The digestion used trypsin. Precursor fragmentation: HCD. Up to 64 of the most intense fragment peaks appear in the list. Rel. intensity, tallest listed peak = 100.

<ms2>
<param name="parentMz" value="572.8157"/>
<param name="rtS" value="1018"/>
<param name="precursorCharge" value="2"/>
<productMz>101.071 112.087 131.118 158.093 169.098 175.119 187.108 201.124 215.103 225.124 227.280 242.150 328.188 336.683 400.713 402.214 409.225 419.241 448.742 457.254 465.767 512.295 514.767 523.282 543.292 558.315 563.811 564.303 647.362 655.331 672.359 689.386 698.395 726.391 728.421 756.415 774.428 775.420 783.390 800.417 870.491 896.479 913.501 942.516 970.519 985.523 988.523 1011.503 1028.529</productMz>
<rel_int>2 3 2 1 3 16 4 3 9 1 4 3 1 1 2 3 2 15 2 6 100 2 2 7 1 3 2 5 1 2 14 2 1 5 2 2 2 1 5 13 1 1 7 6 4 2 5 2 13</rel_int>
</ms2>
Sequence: VDLQNRPFR, probability 99%
Theoretical neutral mass: 1143.6149 Da
Precursor error: +1.7 ppm
Share of listed intensity explained: 85%
Order not shown by the fragments: N5-R6, P7-F8
Peaks accounted for: y1 = 175.119, y3 = 419.241, y5 = 689.386, y6 2+ = 409.225, y7 2+ = 465.767, y8 2+ = 523.282, b2 = 215.103, b3 = 328.188, b6 = 726.391, b8 = 970.519, y1-NH3 = 158.093, y3-NH3 = 402.214, y4-NH3 = 558.315, y5-NH3 = 672.359, y5-NH3 2+ = 336.683, y6-NH3 = 800.417, y6-NH3 2+ = 400.713, y7-NH3 = 913.501, y7-NH3 2+ = 457.254, y8-NH3 = 1028.529, y8-NH3 2+ = 514.767, a2 = 187.108, a6 = 698.395, a8 = 942.516, precursor-H2O 2+ = 563.811, precursor-NH3 2+ = 564.303, internal-LQ = 242.150, internal-LQNR = 512.295, imm Q = 101.071, imm R-NH3 = 112.087